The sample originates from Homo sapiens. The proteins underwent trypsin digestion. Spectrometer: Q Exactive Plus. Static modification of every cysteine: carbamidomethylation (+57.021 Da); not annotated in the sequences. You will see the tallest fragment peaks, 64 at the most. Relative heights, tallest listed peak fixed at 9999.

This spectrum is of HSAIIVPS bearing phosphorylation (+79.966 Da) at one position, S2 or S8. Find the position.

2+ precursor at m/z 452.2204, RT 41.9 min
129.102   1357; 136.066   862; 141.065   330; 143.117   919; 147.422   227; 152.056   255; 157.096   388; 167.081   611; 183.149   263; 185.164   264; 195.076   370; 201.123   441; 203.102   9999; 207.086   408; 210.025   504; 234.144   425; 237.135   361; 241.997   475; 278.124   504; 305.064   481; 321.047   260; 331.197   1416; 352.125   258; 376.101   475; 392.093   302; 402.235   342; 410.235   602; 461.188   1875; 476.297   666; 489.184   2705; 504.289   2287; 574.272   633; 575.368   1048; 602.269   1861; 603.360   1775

Modification at S2 explains y2 at 203.102, b4 at 489.184 and b5 at 602.269; modification at S8 does not. The modification sits at S2, so the peptide is HS[Phospho]AIIVPS.

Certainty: 99%
Interpreted peaks:
y2: 203.102
b2-H3PO4: 207.086
b3-H3PO4: 278.124
b2: 305.064
int. S[Phospho]AI: 352.125
b3: 376.101
a4: 461.188
b4: 489.184
b5-H3PO4: 504.289
a5: 574.272
b5: 602.269
b6-H3PO4: 603.360